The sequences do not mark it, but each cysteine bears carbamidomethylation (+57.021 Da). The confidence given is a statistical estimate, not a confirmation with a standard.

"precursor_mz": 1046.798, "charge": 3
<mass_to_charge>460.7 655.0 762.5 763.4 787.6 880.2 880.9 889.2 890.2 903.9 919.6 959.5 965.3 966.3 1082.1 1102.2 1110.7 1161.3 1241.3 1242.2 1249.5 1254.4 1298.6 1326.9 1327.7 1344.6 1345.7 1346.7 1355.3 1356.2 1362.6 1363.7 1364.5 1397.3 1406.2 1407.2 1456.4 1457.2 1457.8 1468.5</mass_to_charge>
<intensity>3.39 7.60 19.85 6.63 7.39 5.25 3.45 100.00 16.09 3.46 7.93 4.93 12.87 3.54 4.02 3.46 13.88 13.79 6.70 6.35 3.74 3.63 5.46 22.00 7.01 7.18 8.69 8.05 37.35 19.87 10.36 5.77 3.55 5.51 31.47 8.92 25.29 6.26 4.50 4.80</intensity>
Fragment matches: y12++ at 655.0, y14++ at 762.5, y17-H2O++ at 880.2, y17++ at 889.2, y27+++ at 903.9, b10-NH3 at 959.5, y29-H2O+++ at 965.3, y21++ at 1082.1, y22++ or b23++ at 1110.7, y23++ at 1161.3, y24++ at 1241.3, b13 at 1249.5, y25++ at 1298.6, y26++ at 1326.9, b14-H2O at 1344.6, b14-NH3 at 1345.7, b14-NH3 isotope at 1346.7, y27++ at 1355.3, b14 at 1362.6, b14 isotope at 1363.7, y29++ at 1456.4, b29++ at 1468.5
Peptide: NLTTGGNCTGASDIPGVSQCGGDSEVERN[+0.9840]GK
Assignment confidence: more likely than not, 80%

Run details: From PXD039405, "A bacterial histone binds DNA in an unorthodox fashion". Sample conditions: organism: Bdellovibrio bacteriovorus; material: cells; extract: sucrose gradient top fraction (soluble cytosolic proteins); method: LTQ Orbitrap Velos, CID, 120 min stepped gradient. Digestion enzyme: trypsin. Ions fragmented via CID. Expect fragment mass errors of up to 0.5 m/z.